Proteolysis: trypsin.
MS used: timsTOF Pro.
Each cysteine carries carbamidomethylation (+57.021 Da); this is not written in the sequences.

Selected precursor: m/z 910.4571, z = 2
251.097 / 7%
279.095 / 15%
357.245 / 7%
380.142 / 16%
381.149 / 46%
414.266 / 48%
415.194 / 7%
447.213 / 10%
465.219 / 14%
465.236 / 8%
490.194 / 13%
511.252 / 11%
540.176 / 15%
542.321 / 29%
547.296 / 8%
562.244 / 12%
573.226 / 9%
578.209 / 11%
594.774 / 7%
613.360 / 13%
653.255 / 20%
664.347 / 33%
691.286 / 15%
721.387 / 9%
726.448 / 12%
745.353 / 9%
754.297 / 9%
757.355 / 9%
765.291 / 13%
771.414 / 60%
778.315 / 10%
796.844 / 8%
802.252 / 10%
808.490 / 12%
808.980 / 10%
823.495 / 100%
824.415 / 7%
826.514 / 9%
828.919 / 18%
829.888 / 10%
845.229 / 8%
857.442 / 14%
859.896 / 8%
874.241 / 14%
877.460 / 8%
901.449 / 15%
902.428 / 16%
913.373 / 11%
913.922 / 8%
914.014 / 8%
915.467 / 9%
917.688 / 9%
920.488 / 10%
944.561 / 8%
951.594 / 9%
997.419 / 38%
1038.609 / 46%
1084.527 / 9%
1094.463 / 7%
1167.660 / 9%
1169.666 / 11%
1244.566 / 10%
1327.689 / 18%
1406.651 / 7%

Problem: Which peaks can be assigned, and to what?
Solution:
y3+	357.245
y4+	414.266
y5+	542.321
y6+	613.360
y7+	726.448
y8+	823.495
y9+	951.594
y10+	1038.609
y11+	1167.660
y12+	1327.689
y12++	664.347
y14++	771.414
y15++	828.919
b2+	279.095
b3+	380.142
b5+	653.255
b8+	997.419
b9+	1094.463
b12+	1406.651
a2+	251.097
precursor-H2O++	901.449
internal DTLC	490.194

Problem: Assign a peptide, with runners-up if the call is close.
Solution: YDTLCESKPLAQGPLK
Confidence in the match: confident

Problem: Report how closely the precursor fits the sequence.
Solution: Calculated m/z: 910.4666; error: -10.4 ppm.

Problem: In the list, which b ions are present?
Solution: b2, b3, b5, b8, b9 and b12.